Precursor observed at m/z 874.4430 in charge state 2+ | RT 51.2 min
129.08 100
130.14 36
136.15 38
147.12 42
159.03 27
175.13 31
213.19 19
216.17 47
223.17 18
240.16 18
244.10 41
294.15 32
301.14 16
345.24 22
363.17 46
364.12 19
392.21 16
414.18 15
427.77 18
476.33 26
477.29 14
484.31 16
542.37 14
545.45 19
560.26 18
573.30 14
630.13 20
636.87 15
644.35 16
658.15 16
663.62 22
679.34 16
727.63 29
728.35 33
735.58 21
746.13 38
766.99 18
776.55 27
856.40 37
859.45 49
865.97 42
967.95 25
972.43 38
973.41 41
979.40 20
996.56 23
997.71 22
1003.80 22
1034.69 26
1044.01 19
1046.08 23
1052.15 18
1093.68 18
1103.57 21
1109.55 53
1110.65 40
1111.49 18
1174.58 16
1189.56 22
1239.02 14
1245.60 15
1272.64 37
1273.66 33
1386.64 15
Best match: NTFLYHIIGEHEFK
Probability: 0.99
Runners-up: nothing close
PTMs: none; Molecular formula: C83H118N20O22; Theoretical neutral mass: 1746.8730 Da; Precursor mass error: -0.9 ppm; Explained intensity: 40%; From protein: Vitellogenin-A1 (LOC108714181, A0A1L8GLM1); Taxon: Xenopus laevis; Measured neutral mass: 1746.871 Da; Order not shown by the fragments: N1-T2, I8-E10, H11-E12
Ion assignments:
129.08 100 y1-H2O
130.14 36 ?
136.15 38 immonium Y
147.12 42 y1
159.03 27 ?
175.13 31 ?
213.19 19 ?
216.17 47 b2
223.17 18 ?
240.16 18 ?
244.10 41 ?
294.15 32 y2
301.14 16 ?
345.24 22 b3-H2O
363.17 46 b3
364.12 19 ?
392.21 16 ?
414.18 15 ?
427.77 18 ?
476.33 26 b4
477.29 14 ?
484.31 16 ?
542.37 14 ?
545.45 19 ?
560.26 18 y4
573.30 14 ?
630.13 20 ?
636.87 15 y10++
644.35 16 ?
658.15 16 ?
663.62 22 ?
679.34 16 ?
727.63 29 ?
728.35 33 y6-H2O or b12++
735.58 21 ?
746.13 38 ?
766.99 18 y12++
776.55 27 ?
856.40 37 ?
859.45 49 y7
865.97 42 ?
967.95 25 ?
972.43 38 y8
973.41 41 ?
979.40 20 ?
996.56 23 ?
997.71 22 ?
1003.80 22 ?
1034.69 26 ?
1044.01 19 ?
1046.08 23 ?
1052.15 18 ?
1093.68 18 ?
1103.57 21 ?
1109.55 53 y9
1110.65 40 y9 13C
1111.49 18 ?
1174.58 16 ?
1189.56 22 ?
1239.02 14 ?
1245.60 15 ?
1272.64 37 y10
1273.66 33 y10 13C
1386.64 15 ?

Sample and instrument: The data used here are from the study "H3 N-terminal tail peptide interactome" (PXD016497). The sample was taken from Xenopus laevis. The proteins had been digested by trypsin. The spectra come from Orbitrap Fusion, and fragmentation was by HCD. Low-resolution MS/MS; allow 0.5 m/z on fragment masses.